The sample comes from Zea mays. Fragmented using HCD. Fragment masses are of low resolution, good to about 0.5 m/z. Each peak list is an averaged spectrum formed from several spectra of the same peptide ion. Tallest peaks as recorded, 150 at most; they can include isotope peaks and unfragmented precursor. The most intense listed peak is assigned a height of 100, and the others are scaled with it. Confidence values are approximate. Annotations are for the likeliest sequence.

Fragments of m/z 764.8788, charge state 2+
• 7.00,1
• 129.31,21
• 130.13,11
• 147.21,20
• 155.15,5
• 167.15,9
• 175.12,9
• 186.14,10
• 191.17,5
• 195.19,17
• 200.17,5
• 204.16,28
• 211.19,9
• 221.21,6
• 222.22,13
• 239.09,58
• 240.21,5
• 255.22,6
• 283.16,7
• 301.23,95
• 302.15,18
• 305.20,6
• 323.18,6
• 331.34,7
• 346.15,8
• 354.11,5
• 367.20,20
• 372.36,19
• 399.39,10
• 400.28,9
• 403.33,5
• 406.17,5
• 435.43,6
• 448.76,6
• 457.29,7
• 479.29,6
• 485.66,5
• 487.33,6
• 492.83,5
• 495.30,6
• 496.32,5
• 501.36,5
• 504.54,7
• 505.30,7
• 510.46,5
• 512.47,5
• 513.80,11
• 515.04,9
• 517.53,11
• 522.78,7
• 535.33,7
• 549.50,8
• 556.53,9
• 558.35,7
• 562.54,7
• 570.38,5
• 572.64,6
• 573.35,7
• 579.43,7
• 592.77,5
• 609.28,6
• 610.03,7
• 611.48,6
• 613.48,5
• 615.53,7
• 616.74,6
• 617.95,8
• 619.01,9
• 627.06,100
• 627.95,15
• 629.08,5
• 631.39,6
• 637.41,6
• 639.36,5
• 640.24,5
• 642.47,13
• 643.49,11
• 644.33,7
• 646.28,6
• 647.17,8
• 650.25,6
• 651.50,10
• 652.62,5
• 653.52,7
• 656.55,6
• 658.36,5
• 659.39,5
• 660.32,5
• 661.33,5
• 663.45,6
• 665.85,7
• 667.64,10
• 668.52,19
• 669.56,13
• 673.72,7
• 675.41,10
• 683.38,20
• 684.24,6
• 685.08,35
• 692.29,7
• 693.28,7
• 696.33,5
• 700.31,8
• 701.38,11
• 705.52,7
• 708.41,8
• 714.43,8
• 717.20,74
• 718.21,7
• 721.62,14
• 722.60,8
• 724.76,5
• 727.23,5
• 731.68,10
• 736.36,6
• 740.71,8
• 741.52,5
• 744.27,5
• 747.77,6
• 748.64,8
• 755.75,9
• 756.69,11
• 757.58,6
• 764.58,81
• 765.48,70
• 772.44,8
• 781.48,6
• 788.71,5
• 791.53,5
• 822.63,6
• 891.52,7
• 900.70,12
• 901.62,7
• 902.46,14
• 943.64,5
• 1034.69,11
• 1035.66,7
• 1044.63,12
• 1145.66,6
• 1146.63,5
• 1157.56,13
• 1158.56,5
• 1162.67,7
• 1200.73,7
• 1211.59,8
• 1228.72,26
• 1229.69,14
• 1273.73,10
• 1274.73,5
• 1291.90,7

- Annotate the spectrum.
  y1: 147.21
y2: 204.16
y3: 301.23
y4: 372.36
y7: 700.31
y11: 1034.69
y12: 1162.67
b2: 239.09
b3: 367.20
b4: 495.30
b6: 609.28
b7: 772.44
b10: 1044.63
b11: 1157.56
b12: 1228.72
y2-H2O: 186.14
y7-NH3: 683.38
b2-H2O: 221.21
b5-NH3: 535.33
b12-NH3: 1211.59
a2: 211.19
y9-H2O or a9: 902.46
precursor-H2O²⁺: 755.75
y7-NH3 M+1: 684.24
y11 M+1: 1035.66
b11 M+1: 1158.56
b12 M+1: 1229.69

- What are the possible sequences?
  - THQQGGYGTNLAPGK	99%